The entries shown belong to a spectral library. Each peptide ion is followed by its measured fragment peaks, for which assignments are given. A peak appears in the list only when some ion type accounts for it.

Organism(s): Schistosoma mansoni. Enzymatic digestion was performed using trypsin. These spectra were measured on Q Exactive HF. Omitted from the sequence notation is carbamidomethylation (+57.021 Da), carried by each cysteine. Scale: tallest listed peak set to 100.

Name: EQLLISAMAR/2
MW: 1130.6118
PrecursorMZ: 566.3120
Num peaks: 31
84.0446 11 immonium E-H2O
86.0969 63 immonium L/I
101.0710 1 immonium Q
102.0550 8 a1
158.0921 2 y1-NH3
173.1283 3 internal IS-CO
175.1185 12 y1
199.1800 6 internal LL-CO
201.1229 2 internal IS
227.1752 5 internal LL
229.1290 4 y2-NH3
240.0972 29 b2-H2O
241.0813 4 b2-NH3
246.1559 1 y2
258.1078 19 b2
290.1163 1 internal SAM
353.1809 40 b3-H2O
354.1634 1 b3-NH3
360.1686 7 y3-NH3
361.1525 2 internal SAMA
371.1919 8 b3
377.1951 4 y3
448.2335 10 y4
466.2635 2 b4-H2O
518.2363 2 y5-NH3
535.2643 70 y5
630.3378 2 y6-H2O
631.3243 2 y6-NH3
648.3486 100 y6
761.4331 79 y7
874.5164 65 y8
Match confidence: near certain

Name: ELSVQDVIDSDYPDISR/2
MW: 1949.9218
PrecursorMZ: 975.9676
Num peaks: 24
175.1192 10 y1
215.1388 15 a2
225.1229 5 b2-H2O
228.1340 4 internal VQ
243.1337 10 b2
244.0923 17 internal QD
262.1511 9 y2
312.1549 30 b3-H2O
330.1658 6 b3
343.1617 15 internal VQD
375.2346 23 y3
411.2248 18 b4-H2O
430.1935 14 internal SVQD
587.3130 40 y5
654.3105 6 b6-H2O
750.3768 94 y6
865.4075 7 y7
952.4391 59 y8
1067.4578 72 y9
1180.5447 100 y10
1279.6233 35 y11
1394.6442 36 y12
1505.6793 39 y13-NH3
1522.7034 37 y13
Match confidence: near certain

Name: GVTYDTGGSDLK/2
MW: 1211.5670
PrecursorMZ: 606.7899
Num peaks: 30
84.0809 4 immonium K-NH3
86.0969 7 immonium L/I
129.1022 65 a2
130.0860 6 y1-NH3
136.0754 16 immonium Y
147.1124 8 y1
157.0967 25 b2
201.1233 2 internal VT
217.0816 2 internal DT
237.1228 51 internal TY-CO
240.1336 11 b3-H2O
247.1085 2 internal TY-H2O
258.1447 14 b3
260.1962 25 y2
265.1175 7 internal TY
279.0970 3 internal YD
317.1078 3 internal GGSD
375.2249 3 y3
380.1441 8 internal TYD
462.2551 2 y4
519.2771 9 y5
576.2981 27 y6
659.3343 3 y7-H2O
677.3451 56 y7
774.3622 17 y8-H2O
792.3716 100 y8
937.4155 3 y9-H2O
955.4366 50 y9
1038.4779 6 y10-H2O
1056.4805 31 y10
Match confidence: near certain

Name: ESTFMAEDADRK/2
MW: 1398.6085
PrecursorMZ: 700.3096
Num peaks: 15
120.0807 28 immonium F
189.0867 4 a2
199.0713 10 b2-H2O
221.1277 9 internal TF-CO
249.1227 7 internal TF
300.1179 27 b3-H2O
303.2144 19 y2
447.1877 9 b4-H2O
489.2772 27 y4
604.3046 24 y5
733.3487 20 y6
804.3824 100 y7
935.4236 73 y8
1082.4922 10 y9
1183.5375 10 y10
Match confidence: near certain